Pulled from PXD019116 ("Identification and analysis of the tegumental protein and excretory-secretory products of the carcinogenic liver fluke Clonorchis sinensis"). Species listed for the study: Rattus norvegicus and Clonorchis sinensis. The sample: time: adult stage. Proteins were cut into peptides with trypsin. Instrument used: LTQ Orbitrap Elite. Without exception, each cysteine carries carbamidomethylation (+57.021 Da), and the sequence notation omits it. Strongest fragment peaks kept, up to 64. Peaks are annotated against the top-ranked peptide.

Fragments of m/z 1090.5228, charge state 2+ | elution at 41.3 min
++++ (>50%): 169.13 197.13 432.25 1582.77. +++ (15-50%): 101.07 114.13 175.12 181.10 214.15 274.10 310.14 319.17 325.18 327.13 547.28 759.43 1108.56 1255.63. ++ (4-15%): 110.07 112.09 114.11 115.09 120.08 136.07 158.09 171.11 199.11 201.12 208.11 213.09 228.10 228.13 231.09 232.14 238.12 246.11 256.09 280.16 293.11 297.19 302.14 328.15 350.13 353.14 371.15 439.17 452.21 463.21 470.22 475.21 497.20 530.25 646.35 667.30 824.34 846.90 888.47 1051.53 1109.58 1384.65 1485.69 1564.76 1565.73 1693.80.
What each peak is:
101.07,immonium Q
112.09,immonium R-NH3
120.08,immonium F
136.07,immonium Y
158.09,y_1-NH3
169.13,int. PV-CO
171.11,int. TP-CO
175.12,y_1
181.10,int. TP-H2O
197.13,int. PV
199.11,int. TP
201.12,int. IS
213.09,int. TE-H2O
228.13,int. VQ
231.09,int. TE
232.14,y_2
246.11,a_3
256.09,b_3-H2O
274.10,b_3
293.11,int. YE
302.14,y_3-NH3
310.14,int. PTE-H2O
319.17,y_3
325.18,int. PVQ
328.15,int. PTE
350.13,int. GYE
353.14,b_4-H2O
371.15,b_4
432.25,y_4
452.21,b_5-H2O
463.21,int. GYEL
470.22,b_5
475.21,int. PTEF
497.20,int. EFGY
530.25,y_5-NH3
547.28,y_5
646.35,y_6
759.43,y_7
846.90,y_15-H2O++
888.47,y_8
1051.53,y_9
1108.56,y_10
1255.63,y_11
1384.65,y_12
1564.76,y_14-H2O
1565.73,y_14-NH3
1582.77,y_14
1693.80,y_15-NH3
First choice: DGTPVQPTEFGYELVDISGR
Estimated confidence: near certain
Not ruled out: n/a
PTMs: none
Molecular formula: C96H146N24O34
Calculated mass: 2179.0433 Da
Error: -5.6 ppm
Matched intensity: 84%
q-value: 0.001